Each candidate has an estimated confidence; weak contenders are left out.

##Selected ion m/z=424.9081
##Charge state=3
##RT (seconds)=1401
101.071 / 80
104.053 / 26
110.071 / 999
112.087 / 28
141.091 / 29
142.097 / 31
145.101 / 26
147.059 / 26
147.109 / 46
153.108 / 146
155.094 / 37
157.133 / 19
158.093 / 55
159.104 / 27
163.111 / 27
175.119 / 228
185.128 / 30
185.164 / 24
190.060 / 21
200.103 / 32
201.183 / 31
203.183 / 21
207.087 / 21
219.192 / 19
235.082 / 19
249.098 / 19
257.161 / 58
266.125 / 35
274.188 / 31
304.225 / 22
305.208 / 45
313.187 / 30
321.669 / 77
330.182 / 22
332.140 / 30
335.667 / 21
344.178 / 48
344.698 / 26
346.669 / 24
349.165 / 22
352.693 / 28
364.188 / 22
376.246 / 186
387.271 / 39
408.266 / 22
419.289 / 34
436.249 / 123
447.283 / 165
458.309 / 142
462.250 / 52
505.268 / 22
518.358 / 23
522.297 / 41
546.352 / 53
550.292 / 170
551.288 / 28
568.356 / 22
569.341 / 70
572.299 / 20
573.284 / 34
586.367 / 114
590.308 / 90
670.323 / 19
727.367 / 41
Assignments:
Q immonium	101.071
M immonium	104.053
H immonium	110.071
R-NH3 immonium	112.087
int AL-CO	157.133
y1-NH3	158.093
y1	175.119
int AL	185.128
int QA	200.103
y2-NH3	257.161
int HQ	266.125
y2	274.188
int QAL	313.187
b3-NH3²⁺	335.667
b3²⁺	344.178
y3	387.271
b1	436.249
y4	458.309
a2	522.297
b2	550.292
y5-NH3	569.341
y5	586.367
b3-NH3	670.323
Possible peptides:
1. (+304.21)-MNHQALVR - very high
Elemental formula: C47[13C]7H93N18[15N]O14S
Monoisotopic mass: 1271.7075 Da
Precursor error: -4.0 ppm
Share of listed intensity explained: 59%
Bonds covered: 7 of 7
Precursor neutral mass: 1271.702 Da
Residues whose order the peaks leave open: none

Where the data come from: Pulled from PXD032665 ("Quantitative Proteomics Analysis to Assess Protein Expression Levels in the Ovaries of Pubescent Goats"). The analysed material came from Capra hircus. Conditions of this sample: strain: Anhui white goat; material: ovary; itraq mix: prepubertal and pubertal ovaries. Enzyme used for proteolysis: trypsin. Instrument of acquisition: Q Exactive HF.